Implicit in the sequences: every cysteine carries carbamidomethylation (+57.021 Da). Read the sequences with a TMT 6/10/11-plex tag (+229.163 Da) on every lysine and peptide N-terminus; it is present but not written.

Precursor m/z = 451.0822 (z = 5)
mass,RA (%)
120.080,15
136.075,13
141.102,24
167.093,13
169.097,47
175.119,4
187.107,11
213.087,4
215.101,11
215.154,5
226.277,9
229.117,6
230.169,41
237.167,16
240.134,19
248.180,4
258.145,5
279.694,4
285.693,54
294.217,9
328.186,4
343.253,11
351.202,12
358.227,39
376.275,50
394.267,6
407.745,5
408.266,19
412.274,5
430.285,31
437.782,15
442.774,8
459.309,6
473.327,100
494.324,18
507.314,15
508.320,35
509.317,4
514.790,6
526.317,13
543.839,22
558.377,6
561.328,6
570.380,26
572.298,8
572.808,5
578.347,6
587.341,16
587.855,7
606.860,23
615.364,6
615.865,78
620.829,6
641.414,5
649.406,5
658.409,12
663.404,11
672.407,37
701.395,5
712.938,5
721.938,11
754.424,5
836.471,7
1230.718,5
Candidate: KPMSLASGLVPAAPPK, confident, 99%
Precursor error: +0.2 ppm
Protein: Microtubule-associated protein 4 (MAP4, P27816)
Location: 739-754
Protein's organism: Homo sapiens
Neutral mass: 2250.375 Da
Order not fixed by the main ion series: P2-M3, S4-L5, S7-G8, P11-A12
Annotated peaks: 473.327 (y_2), 615.865 (b_8(2+)), 285.693 (y_3(2+)), 376.275 (y_1), 169.097 (int. PA), 230.169 (intact tag), 672.407 (b_9(2+)), 508.320 (b_5(2+)), 570.380 (y_3), 141.102 (int. PA-CO), 606.860 (b_8-H2O(2+)), 543.839 (b_6(2+)), 408.266 (b_3(2+)), 240.134 (int. PAA), 237.167 (y_2(2+)), 721.938 (b_10(2+)), 663.404 (b_9-H2O(2+)), 294.217 (b_1(2+)), 442.774 (b_4-H2O(2+)), 578.347 (b_7-H2O(2+)), 641.414 (y_4), 258.145 (int. SGL), 712.938 (b_10-H2O(2+)), 1230.718 (b_8)

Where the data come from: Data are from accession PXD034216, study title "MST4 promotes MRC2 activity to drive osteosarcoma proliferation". Sample organism: Homo sapiens. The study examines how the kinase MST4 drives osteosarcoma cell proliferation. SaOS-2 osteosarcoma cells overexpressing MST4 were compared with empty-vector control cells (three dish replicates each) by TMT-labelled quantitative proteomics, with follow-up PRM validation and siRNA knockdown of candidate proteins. Conditions of this sample: strain: SaOS-2; material: osteosarcoma cells; tmt mix: MST4 overexpression and empty vector control, three replicates each. Cleaved with trypsin. MS instrument: Orbitrap Fusion | fragmentation: HCD.